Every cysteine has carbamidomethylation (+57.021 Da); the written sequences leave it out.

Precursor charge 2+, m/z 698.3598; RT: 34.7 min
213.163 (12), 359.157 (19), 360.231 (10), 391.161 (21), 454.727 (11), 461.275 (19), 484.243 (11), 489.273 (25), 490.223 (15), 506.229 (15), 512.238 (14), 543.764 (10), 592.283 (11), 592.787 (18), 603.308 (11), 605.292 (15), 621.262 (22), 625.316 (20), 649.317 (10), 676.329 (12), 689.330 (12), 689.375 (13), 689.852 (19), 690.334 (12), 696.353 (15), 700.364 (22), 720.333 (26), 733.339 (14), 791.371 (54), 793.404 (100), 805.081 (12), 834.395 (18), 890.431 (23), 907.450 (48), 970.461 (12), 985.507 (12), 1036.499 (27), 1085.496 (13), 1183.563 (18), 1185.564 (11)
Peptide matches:
1. LVFENPALSDYK (secure, 99%)
Chemical formula: C65H98N14O20 | Error: -2.2 ppm | Measured neutral mass: 1394.705 Da | Order taken from the database: L1-V2, S9-K12
Assigned peaks:
213.163  b(2)
360.231  b(3)
391.161  internal FEN
461.275  a(4)
489.273  b(4)
512.238  y(4)
592.283  y(10)++
603.308  b(5)
625.316  y(5)
689.852  parent-NH3++
696.353  y(6)
700.364  b(6)
793.404  y(7)
890.431  y(8)-NH3
907.450  y(8)
1036.499  y(9)
1183.563  y(10)

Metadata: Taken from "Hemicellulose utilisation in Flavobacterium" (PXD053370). The sample under study is from Flavobacterium sp. F52. Experimental condition: strain: DSM2064 (UW101); material: whole cells; medium: minimal A medium with xyloglucan. Proteolysis: trypsin. The experiment used Orbitrap Fusion as its mass spectrometer.